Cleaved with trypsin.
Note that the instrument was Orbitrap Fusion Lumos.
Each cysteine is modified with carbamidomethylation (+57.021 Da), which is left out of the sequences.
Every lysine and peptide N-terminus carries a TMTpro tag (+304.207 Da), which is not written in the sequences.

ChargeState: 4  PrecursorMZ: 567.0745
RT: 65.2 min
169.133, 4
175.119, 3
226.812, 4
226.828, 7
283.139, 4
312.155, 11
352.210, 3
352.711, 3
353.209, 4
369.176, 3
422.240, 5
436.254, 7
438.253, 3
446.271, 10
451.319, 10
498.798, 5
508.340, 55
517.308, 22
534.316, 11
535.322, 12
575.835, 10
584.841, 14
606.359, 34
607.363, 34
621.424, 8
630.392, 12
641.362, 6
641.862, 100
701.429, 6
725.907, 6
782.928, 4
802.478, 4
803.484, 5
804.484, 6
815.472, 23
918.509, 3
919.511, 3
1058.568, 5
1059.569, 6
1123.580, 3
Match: HRDLLGATNPANALAGTLR (0.99)
Molecular formula: C91[13C]7H166N30[15N]2O29
Theoretical neutral mass: 2264.2674 Da
Mass error: +0.7 ppm
Matched intensity: 49%
Backbone bonds with an ion: 10 of 18
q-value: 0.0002
Observed mass: 2264.269 Da
Assigned peaks: 175.119 y1 | 283.139 NPA internal | 446.271 y4 | 498.798 b6²⁺ | 517.308 y5 | 534.316 b7²⁺ | 575.835 b8-H2O²⁺ | 584.841 b8²⁺ | 630.392 y6 | 641.862 b9²⁺ | 701.429 y7 | 725.907 b11²⁺ | 782.928 b12²⁺ | 815.472 y8